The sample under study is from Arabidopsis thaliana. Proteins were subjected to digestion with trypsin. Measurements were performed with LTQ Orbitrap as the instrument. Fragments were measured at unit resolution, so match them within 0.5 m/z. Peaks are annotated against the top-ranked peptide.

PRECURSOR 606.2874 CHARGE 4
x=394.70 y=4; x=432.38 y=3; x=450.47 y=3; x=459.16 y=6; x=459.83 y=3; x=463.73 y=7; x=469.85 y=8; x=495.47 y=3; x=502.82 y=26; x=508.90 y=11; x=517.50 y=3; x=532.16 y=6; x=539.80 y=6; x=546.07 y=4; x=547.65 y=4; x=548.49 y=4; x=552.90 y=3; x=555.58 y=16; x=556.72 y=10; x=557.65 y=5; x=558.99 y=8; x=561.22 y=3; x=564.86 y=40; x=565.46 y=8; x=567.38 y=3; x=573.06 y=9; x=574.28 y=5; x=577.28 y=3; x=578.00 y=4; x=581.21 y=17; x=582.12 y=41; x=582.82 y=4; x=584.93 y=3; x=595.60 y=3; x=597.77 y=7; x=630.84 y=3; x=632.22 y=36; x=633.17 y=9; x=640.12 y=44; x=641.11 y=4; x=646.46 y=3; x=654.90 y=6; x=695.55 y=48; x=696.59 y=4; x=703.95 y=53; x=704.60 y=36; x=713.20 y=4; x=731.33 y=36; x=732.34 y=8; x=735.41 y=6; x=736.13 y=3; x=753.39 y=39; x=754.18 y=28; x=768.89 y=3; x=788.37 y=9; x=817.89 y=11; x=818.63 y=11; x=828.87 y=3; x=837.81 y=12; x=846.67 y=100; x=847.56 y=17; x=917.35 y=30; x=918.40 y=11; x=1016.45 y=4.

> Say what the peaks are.
735.41: y6
640.12: y11++
703.95: y12++
469.85: y12+++
753.39: y13++
502.82: y13+++
817.89: y14++
846.67: y15++
564.86: y15+++
632.22: b5
731.33: b6
788.37: b7
917.35: b8
1016.45: b9
508.90: b9++
573.06: b10++
555.58: y10-H3PO4++
654.90: y12-H3PO4++
768.89: y14-H3PO4++
582.12: prec-H3PO4++++
633.17: b5 M+1
732.34: b6 M+1
918.40: b8 M+1

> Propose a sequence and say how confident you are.
HYSEDVGEVQASQEKPVS[Phospho]PKK
Reliability: 95%